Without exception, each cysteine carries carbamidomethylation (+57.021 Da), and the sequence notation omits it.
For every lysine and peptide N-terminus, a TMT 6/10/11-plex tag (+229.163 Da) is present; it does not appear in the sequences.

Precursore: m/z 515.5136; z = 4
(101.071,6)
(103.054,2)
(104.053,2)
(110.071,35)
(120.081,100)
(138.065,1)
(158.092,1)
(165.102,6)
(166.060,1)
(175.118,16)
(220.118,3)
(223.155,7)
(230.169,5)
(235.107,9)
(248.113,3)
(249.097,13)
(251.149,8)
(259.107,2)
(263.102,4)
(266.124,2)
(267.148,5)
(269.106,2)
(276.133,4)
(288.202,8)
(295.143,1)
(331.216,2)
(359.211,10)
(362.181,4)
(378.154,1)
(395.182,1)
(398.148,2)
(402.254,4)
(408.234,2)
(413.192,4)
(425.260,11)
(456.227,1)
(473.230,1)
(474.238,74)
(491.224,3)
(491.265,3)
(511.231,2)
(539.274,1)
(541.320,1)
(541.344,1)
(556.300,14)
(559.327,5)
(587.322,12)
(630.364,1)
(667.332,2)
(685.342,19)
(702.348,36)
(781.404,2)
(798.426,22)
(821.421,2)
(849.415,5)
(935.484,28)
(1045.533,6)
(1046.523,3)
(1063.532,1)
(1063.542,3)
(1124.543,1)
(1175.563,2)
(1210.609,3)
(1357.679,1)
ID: EDIDFFQHLEMHLR
Probability correct: 99%
PTMs: only the fixed ones; Elemental formula: C90[13C]4H140N23[15N]O26S; Error: +2.8 ppm; Residues whose order the peaks leave open: none
Labelled peaks: 175.118 y1, 288.202 y2, 425.260 y3, 556.300 y4, 685.342 y5, 798.426 y6, 935.484 y7, 1063.542 y8, 1210.609 y9, 1357.679 y10, 359.211 b1, 474.238 b2, 587.322 b3, 702.348 b4, 849.415 b5, 1124.543 b7, 158.092 y1-17, 408.234 y3-17, 539.274 y4-17, 667.332 y5-18, 781.404 y6-17, 1045.533 y8-18, 1046.523 y8-17, 456.227 b2-18, 331.216 a1, 559.327 a3, 821.421 a5, 223.155 int(HL-28), 235.107 int(DF-28), 251.149 int(HL), 263.102 int(DF), 266.124 int(QH), 267.148 int(FF-28), 269.106 int(MH), 276.133 int(FQ), 295.143 int(FF), 398.148 int(EMH), 413.192 int(FQH), 511.231 int(HLEM), 101.071 Imm-Q, 104.053 Imm-M, 110.071 Imm-H, 120.081 Imm-F, 230.169 tag ion

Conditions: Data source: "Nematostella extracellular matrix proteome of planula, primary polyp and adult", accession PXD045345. Organism of origin: Nematostella vectensis. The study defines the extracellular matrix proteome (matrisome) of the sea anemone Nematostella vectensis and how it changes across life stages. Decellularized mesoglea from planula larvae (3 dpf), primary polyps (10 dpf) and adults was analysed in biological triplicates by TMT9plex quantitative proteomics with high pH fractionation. Experimental condition: material: decellularized mesoglea (extracellular matrix). Enzymatic digestion was performed using trypsin. MS instrument: Q Exactive.